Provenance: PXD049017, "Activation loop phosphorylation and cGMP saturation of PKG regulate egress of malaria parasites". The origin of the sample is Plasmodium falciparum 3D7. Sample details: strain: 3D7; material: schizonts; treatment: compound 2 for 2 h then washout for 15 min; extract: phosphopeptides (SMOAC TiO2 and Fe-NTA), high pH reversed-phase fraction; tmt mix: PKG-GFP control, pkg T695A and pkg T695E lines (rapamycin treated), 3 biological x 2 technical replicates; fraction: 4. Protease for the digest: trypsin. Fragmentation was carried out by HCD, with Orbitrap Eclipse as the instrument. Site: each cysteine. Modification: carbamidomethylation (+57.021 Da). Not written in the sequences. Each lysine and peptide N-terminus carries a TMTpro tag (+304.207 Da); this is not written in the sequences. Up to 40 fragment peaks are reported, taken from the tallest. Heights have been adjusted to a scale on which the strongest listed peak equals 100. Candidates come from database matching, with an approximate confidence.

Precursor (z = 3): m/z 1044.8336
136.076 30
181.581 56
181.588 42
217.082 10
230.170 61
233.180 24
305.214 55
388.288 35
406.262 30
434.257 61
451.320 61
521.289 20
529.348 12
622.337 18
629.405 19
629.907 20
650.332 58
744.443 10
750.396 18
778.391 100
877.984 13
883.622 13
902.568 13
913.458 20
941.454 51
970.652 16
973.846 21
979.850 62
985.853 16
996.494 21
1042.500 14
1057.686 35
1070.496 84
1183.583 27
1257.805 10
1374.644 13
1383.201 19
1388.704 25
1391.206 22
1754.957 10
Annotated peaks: 136.08 imm. Y | 217.08 int SE | 305.21 cleaved tag | 406.26 a(1) | 434.26 b(1) | 451.32 y(1) | 521.29 b(2) | 529.35 y(4)^2 | 622.34 a(3) | 629.41 y(6)^2 | 629.91 y(6)^2+i | 650.33 b(3) | 750.40 a(4) | 778.39 b(4) | 883.62 y(2) | 913.46 a(5) | 941.45 b(5) | 970.65 y(3) | 1042.50 a(6) | 1057.69 y(4) | 1070.50 b(6) | 1183.58 b(7) | 1257.81 y(6)
Ranked matches: {"ESEQYEIS[Phospho]S[Phospho]ENDTVSSKK": "99%"}
Modifications: phosphorylation on S8 and phosphorylation on S9 | Elemental formula: C108[13C]21H211N25[15N]6O53P2 | Intensity explained: 63% | Bond coverage: 12 of 17 | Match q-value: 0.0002 | Precursor neutral mass: 3131.479 Da | Stretches of unproven order: S8-D12, T13-V14